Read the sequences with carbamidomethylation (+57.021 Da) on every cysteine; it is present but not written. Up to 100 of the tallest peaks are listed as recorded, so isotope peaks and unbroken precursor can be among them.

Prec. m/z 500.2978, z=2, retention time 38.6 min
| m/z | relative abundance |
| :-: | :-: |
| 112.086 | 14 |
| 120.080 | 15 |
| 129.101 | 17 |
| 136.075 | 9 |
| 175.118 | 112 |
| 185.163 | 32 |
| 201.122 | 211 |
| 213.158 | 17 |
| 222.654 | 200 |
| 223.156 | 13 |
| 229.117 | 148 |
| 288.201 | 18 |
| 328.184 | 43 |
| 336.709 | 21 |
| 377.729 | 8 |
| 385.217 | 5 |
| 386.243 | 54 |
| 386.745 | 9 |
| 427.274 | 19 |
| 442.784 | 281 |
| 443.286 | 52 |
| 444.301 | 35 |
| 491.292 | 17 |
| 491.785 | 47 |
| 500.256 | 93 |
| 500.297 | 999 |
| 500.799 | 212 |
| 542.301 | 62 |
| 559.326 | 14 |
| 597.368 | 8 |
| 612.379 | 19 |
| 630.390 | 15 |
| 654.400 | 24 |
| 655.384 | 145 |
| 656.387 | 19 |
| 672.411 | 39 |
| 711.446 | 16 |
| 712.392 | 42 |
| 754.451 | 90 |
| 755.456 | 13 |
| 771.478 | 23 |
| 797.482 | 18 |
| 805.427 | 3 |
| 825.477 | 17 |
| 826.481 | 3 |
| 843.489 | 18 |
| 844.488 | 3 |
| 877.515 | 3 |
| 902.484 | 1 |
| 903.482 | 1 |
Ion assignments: immonium R-NH3 112.086, y1 175.118, LV-CO internal 185.163, a2 201.122, LV internal 213.158, b2 229.117, y2 288.201, b3 328.184, y5++ 336.709, y6-NH3++ 377.729, LDR internal 385.217, y6++ 386.243, y6++ 13C 386.745, y3-NH3 427.274, y7++ 442.784, y7++ 13C 443.286, y3 444.301, precursor-H2O++ 491.292, precursor-NH3++ 491.785, precursor++ 500.297, precursor++ 13C 500.799, y4-NH3 542.301, y4 559.326, y5-H2O 654.400, y5-NH3 655.384, y5-NH3 13C 656.387, y5 672.411, b6 712.392, y6-NH3 754.451, y6-NH3 13C 755.456, y6 771.478, a7 797.482, b7 825.477, b7 13C 826.481
Top hit: DLVLDRIR (99%)
Chemical formula: C43H78N14O13 | Matched intensity: 87% | Observed mass: 998.581 Da | Order not fixed by the main ion series: none

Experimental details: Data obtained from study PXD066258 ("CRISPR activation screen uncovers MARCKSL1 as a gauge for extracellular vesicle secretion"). The sample originates from Homo sapiens. Proteins were cut into peptides with trypsin. Fragmentation used: HCD.